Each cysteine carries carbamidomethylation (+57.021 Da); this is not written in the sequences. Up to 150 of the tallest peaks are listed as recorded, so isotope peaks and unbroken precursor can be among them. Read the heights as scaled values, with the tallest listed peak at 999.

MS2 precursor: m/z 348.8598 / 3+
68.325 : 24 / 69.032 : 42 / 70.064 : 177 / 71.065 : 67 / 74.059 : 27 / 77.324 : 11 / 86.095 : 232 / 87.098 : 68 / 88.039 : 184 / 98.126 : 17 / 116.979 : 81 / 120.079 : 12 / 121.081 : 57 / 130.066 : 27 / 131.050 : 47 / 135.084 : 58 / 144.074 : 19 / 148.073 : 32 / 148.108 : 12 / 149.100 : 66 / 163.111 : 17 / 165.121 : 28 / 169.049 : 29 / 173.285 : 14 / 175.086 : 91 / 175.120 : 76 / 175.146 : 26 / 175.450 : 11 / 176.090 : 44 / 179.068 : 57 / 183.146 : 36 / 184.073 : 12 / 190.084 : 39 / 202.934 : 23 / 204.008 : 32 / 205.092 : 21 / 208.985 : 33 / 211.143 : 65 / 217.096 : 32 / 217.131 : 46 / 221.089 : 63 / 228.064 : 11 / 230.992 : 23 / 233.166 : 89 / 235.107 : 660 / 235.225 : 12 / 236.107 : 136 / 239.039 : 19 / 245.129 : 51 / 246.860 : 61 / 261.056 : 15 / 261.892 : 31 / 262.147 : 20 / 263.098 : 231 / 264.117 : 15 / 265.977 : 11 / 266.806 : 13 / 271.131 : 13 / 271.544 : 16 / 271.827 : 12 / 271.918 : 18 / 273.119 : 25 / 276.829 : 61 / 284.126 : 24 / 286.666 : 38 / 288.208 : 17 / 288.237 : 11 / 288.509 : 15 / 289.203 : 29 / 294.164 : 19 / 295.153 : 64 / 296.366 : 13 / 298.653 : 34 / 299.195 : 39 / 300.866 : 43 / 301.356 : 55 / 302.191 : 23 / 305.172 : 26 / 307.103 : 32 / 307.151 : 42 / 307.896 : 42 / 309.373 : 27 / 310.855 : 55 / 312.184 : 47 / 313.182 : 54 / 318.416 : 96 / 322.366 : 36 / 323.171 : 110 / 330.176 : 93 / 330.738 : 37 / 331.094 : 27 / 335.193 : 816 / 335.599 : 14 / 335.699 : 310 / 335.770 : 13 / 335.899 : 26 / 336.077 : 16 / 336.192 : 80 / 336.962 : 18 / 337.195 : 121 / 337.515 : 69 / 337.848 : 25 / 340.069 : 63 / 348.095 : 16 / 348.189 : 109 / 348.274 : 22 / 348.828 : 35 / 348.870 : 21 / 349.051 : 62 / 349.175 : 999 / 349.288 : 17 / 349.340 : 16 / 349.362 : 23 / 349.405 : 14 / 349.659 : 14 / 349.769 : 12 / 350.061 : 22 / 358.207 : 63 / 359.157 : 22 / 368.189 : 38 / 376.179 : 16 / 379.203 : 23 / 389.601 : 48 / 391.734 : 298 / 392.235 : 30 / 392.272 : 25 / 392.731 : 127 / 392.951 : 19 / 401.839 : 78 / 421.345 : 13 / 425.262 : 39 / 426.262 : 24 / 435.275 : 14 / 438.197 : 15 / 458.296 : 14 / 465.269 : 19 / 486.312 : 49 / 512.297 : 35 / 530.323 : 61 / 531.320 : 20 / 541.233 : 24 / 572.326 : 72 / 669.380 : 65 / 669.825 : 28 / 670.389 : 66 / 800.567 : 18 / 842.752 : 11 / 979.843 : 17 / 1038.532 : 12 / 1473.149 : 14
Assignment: DFLPFLHR
P(correct): 0.99
Not ruled out: -
PTMs: none | Elemental formula: C51H73N13O11 | Monoisotopic mass: 1043.5553 Da | Mass error: +2.2 ppm | Bond coverage: 7 of 7 | Protein match: Ribonuclease (L484_011603, W9RKR0) | Protein positions: 574-581 | Residues whose order the peaks leave open: none
Fragment assignments:
  70.064 immonium P
  86.095 immonium L/I
  88.039 a1
  120.079 immonium F
  175.120 y1
  211.143 int. LP
  217.131 int. PF-CO
  235.107 a2
  245.129 int. PF
  263.098 b2
  286.666 y4²⁺
  294.164 y2-H2O
  295.153 y2-NH3
  312.184 y2
  335.193 y5²⁺
  376.179 b3
  391.734 y6²⁺
  392.235 y6²⁺+i
  425.262 y3
  426.262 y3+i
  465.269 y7²⁺
  572.326 y4
  669.380 y5

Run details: Sample: Morus alba. Recorded for this sample: material: suspension culture cells; extract: total protein, phenol extraction, tryptic digest. Peptides were generated by digestion with trypsin. The peptide ions were fragmented by CID; the mass spectrometer was 6550 iFunnel Q-TOF LC/MS.